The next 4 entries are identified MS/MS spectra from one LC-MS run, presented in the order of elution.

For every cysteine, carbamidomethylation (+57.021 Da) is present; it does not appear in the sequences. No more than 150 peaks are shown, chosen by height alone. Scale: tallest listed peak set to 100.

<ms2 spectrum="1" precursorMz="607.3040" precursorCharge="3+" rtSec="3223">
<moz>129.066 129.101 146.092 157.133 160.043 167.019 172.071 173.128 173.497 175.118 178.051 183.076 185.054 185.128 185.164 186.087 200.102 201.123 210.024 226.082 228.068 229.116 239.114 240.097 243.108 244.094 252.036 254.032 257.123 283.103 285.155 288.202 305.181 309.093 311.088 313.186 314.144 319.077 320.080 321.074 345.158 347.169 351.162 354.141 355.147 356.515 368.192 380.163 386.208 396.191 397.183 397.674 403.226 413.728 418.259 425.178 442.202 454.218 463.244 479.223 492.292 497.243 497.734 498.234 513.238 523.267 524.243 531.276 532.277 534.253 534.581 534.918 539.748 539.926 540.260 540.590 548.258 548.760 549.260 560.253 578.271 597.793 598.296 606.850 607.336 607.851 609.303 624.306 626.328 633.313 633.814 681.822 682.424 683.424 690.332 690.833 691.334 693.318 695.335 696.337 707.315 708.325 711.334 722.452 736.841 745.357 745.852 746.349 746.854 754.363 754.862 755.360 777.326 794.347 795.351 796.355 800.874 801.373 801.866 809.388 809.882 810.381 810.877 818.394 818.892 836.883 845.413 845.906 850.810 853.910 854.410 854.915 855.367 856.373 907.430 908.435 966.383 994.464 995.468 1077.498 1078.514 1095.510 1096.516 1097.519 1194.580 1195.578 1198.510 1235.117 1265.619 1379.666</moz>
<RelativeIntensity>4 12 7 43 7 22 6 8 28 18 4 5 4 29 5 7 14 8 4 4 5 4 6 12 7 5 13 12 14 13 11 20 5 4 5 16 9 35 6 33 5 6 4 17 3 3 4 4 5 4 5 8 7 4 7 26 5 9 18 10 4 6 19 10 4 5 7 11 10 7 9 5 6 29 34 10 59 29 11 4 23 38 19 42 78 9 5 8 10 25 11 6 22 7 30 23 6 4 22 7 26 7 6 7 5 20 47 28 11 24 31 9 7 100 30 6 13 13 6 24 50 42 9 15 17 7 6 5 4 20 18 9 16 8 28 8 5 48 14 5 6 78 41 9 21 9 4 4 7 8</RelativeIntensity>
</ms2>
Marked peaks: a2 157.13, internal VT-CO 173.13, y1 175.12, b2 185.13, internal NA 186.09, internal AQ 200.10, internal VT 201.12, internal QN 243.11, internal QQ 257.12, internal NAV 285.16, b3 313.19, internal QNA 314.14, y5-H2O++ 345.16, y6++ 397.67, internal AQQN 442.20, y7++ 454.22, y3 463.24, y8++ 497.73, y8++ M+1 498.23, y9-NH3++ 539.75, y9++ 548.26, y9++ M+1 548.76, y9++ M+2 549.26, y4 578.27, y10++ 597.79, y10++ M+1 598.30, b6-NH3 609.30, y11-H2O++ 624.31, b6 626.33, y11++ 633.31, y11++ M+1 633.81, y12-NH3++ 681.82, y12++ 690.33, y12++ M+1 690.83, y12++ M+2 691.33, y5 707.32, y5 M+1 708.33, y13-H2O++ 745.36, y13-NH3++ 745.85, y13-NH3++ M+1 746.35, y13-NH3++ M+2 746.85, y13++ 754.36, y13++ M+1 754.86, y13++ M+2 755.36, y6-NH3 777.33, y6 794.35, y6 M+1 795.35, y6 M+2 796.36, y14-H2O++ 809.39, y14-NH3++ 809.88, y14-NH3++ M+1 810.38, y14-NH3++ M+2 810.88, y14++ 818.39, y14++ M+1 818.89, y15++ 853.91, y15++ M+1 854.41, y15++ M+2 854.92, y7 907.43, y7 M+1 908.44, y8 994.46, y8 M+1 995.47, y9-H2O 1077.50, y9 1095.51, y9 M+1 1096.52, y9 M+2 1097.52, y10 1194.58, y10 M+1 1195.58, y11 1265.62, y12 1379.67
Best hit: LAQQNAVTSLSEDCKR
Confidence: confident, 99%

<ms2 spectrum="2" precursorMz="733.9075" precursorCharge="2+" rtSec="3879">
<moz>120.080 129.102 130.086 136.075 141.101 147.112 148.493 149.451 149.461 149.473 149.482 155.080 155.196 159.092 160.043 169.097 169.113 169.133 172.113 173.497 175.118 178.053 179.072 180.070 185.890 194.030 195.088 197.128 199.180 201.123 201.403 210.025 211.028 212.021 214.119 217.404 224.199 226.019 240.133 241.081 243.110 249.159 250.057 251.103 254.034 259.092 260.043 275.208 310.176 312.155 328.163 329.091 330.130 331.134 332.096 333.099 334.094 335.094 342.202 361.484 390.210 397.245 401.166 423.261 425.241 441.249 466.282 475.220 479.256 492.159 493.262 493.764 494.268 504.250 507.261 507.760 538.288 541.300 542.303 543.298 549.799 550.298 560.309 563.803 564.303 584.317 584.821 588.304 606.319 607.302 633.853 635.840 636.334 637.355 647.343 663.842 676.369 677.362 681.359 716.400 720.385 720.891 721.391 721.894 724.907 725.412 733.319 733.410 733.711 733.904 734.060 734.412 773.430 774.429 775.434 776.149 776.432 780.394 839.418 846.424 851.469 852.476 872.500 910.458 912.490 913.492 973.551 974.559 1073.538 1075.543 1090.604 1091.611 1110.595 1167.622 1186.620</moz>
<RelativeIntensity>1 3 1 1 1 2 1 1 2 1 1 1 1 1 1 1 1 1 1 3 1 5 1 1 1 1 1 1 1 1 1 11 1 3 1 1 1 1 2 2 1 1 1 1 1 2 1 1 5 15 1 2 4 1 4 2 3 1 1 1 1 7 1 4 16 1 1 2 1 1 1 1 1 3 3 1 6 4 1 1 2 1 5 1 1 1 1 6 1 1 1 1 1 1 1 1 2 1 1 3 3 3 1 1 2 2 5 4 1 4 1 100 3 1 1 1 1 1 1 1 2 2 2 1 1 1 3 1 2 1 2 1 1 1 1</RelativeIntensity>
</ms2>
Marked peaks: y1 175.12, b2 201.12, y13++ 584.32, y13++ M+1 584.82, y14++ 633.85, b7-H2O 676.37, y8 716.40, precursor-H2O++ 724.91, precursor-H2O++ M+1 725.41, precursor++ 733.90, y9 773.43, y9 M+1 774.43, y9 M+2 775.43, y9 M+3 776.43, y10 872.50, y11 973.55, y11 M+1 974.56, y12 1110.60, y13 1167.62
Best hit: SLVGHTVGGAAGVVSR
Confidence: probable, 90%

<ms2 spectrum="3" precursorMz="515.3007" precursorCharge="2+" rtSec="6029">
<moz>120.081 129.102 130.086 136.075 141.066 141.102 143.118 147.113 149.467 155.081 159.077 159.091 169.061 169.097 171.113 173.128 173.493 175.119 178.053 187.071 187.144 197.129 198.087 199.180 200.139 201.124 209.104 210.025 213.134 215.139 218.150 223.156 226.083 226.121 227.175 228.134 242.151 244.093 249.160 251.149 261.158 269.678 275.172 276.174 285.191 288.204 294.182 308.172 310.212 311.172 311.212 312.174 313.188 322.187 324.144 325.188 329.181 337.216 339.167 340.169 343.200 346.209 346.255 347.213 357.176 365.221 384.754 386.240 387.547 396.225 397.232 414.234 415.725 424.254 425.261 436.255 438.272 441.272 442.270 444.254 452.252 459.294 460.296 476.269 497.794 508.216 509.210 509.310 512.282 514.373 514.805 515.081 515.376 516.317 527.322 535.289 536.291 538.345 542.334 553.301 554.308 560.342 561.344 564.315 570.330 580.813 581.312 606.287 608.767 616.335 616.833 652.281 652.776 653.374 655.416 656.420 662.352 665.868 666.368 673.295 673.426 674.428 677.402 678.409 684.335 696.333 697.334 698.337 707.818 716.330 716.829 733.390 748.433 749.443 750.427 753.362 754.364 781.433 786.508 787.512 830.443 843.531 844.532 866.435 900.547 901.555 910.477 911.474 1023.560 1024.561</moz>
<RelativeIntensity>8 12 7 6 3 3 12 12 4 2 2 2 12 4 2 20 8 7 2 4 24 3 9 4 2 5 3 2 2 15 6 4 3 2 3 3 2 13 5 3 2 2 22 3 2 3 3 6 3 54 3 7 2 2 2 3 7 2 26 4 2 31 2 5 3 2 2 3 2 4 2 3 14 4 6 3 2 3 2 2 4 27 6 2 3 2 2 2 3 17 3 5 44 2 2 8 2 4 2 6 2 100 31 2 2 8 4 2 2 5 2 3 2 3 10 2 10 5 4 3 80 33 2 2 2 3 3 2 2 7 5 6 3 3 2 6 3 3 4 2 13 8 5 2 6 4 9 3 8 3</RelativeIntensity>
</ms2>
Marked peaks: y1-H2O 129.10, y1-NH3 130.09, internal GL-CO 143.12, y1 147.11, a2 159.08, b2-H2O 169.06, internal GL 171.11, b2 187.07, internal LT-CO 187.14, internal LT-H2O 197.13, internal LL-CO 199.18, y2-H2O 200.14, y2-NH3 201.12, internal LT 215.14, y2 218.15, b3-H2O 226.08, internal LL 227.18, internal GGL 228.13, internal LAG 242.15, b3 244.09, y3 275.17, y3 M+1 276.17, internal LAGA 313.19, y4-NH3 329.18, y7++ 337.22, b4-H2O 339.17, b4-H2O M+1 340.17, internal TLAG 343.20, y4 346.21, y4 M+1 347.21, b4 357.18, y8-H2O++ 384.75, b5-H2O 452.25, y5 459.29, y5 M+1 460.30, y6-H2O 542.33, b6-H2O 553.30, b6-H2O M+1 554.31, y6 560.34, y6 M+1 561.34, y7-H2O 655.42, y7-H2O M+1 656.42, y7 673.43, y7 M+1 674.43, y8 786.51, y8 M+1 787.51, y9 843.53, y9 M+1 844.53, y10 900.55, y10 M+1 901.56
Best hit: EGGLLTLAGAK
Confidence: confident, 99%

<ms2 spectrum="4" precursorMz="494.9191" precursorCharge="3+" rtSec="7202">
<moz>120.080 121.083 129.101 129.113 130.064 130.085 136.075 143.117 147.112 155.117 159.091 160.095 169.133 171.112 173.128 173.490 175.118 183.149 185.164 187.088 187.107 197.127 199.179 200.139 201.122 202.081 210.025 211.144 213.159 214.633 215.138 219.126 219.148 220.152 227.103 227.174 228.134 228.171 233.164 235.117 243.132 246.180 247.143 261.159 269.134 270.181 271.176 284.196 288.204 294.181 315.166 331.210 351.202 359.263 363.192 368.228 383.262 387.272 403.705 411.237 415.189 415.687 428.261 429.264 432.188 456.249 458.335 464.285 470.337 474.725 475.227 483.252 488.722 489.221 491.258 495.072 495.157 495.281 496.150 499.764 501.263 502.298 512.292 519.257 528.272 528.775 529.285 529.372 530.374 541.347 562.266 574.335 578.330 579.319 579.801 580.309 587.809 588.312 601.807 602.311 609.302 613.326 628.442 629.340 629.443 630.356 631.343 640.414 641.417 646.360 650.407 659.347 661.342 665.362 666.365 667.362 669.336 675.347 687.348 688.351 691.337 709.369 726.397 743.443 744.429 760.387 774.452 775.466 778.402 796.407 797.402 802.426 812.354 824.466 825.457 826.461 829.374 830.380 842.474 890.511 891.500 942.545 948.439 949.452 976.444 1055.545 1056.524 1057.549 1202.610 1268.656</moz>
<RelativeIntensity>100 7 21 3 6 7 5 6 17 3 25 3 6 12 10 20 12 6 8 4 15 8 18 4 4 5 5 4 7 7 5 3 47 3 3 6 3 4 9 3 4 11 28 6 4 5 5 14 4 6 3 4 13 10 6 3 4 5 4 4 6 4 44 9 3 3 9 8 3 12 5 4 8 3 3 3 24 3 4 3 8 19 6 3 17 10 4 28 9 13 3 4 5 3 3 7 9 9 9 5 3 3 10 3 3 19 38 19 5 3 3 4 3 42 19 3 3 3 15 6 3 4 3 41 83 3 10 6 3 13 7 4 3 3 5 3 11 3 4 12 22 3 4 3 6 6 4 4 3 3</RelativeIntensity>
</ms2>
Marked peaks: F immonium 120.08, F immonium M+1 121.08, y1-H2O 129.10, y1-NH3 130.09, y1 147.11, W immonium 159.09, W immonium M+1 160.10, b2-NH3 211.14, b2 228.17, y2 294.18, internal SNL 315.17, y3 351.20, b4-H2O 368.23, y4 464.29, b5-H2O 483.25, b5 501.26, y5 578.33, a6 659.35, y6 665.36, y6 M+1 666.37, b6-H2O 669.34, b6 687.35, b6 M+1 688.35, y7 796.41
Best hit: KVASDWMSNLGFK
Confidence: confident, 99%

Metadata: Species: Mus musculus. The enzyme used for digestion was trypsin. Peptides were fragmented with HCD and the spectra were recorded on Orbitrap Fusion Lumos.